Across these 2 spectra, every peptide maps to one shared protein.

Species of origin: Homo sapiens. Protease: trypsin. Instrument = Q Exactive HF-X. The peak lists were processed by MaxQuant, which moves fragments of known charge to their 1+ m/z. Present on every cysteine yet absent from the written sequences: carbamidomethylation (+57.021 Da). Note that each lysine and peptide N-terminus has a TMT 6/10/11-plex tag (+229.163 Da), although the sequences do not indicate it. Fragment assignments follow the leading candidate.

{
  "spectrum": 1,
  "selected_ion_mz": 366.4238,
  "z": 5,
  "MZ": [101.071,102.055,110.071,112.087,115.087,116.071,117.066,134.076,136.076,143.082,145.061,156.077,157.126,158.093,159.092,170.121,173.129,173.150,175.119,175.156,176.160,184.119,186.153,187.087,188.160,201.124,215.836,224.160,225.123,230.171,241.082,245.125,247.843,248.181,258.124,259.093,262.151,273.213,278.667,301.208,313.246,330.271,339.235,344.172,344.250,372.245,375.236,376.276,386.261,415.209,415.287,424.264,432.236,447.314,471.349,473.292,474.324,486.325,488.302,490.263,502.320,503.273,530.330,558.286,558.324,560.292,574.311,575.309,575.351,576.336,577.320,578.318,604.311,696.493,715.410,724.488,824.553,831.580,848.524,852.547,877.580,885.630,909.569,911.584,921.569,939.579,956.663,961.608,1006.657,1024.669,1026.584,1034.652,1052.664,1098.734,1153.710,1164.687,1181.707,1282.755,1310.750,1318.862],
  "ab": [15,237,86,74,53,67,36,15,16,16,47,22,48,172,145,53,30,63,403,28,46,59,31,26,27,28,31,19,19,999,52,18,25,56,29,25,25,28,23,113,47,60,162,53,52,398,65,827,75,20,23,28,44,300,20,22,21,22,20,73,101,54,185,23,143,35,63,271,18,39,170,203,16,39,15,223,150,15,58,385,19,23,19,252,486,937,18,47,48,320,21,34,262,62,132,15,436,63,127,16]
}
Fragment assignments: y1 +K = 376.276; y2 +A = 447.314; y2^2+ = 224.160; b1^2+ +H = 184.119; b2 +K = 724.488; b3 +Q = 852.547; b4 +S = 939.579; b5 +L = 1052.664; b6 +E = 1181.707; b7 +E = 1310.750; b4-18 = 921.569; b5-18 = 1034.652; b6-17 = 1164.687; a1 = 339.235; a2 = 696.493; a3 = 824.553; a4 = 911.584; a5 = 1024.669; a6 = 1153.710; a7 = 1282.755; int. AA-28 = 115.087; int. AA = 143.082; int. SL-28 = 173.129; int. SL = 201.124; int. EE-18 = 241.082; int. EE = 259.093; int. KQ = 486.325; Imm-Q = 101.071; Imm-E = 102.055; Imm-H = 110.071; whole tag = 230.171
Top hit: HKQSLEEAAK
Probability correct: 0.99

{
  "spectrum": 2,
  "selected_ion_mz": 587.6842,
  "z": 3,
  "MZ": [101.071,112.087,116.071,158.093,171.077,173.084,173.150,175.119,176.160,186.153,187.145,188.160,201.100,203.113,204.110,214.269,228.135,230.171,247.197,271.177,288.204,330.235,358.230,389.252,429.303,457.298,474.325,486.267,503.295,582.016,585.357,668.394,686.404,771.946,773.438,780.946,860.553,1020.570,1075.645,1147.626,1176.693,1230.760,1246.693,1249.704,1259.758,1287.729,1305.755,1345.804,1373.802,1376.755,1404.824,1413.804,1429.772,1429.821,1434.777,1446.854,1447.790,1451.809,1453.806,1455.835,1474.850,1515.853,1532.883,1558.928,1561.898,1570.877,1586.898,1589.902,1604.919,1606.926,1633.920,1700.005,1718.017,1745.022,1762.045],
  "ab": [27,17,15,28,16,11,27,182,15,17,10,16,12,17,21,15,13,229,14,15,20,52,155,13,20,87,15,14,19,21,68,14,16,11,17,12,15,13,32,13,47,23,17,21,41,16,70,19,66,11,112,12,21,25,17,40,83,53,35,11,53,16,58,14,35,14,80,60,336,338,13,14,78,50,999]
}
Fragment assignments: y1 +R = 175.119; y2 +L = 288.204; y3 +T = 389.252; y4 +N = 503.295; y5 +K = 860.553; y7 +SQ = 1075.645; y8 +T = 1176.693; b1 +Q = 358.230; b2 +V = 457.298; b3 +Q = 585.357; b4 +T = 686.404; b5 +S = 773.438; y1-17 = 158.093; y2-17 = 271.177; y4-17 = 486.267; y9-17 = 1287.729; b4-18 = 668.394; b9-18 = 1455.835; a1 = 330.235; a2 = 429.303; p-17^3+ = 582.016; Imm-Q = 101.071; Imm-R-17 = 112.087; whole tag = 230.171
Top hit: QVQTSQKNTLR
Probability correct: 0.99

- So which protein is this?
  Desmoplakin (DSP, P15924).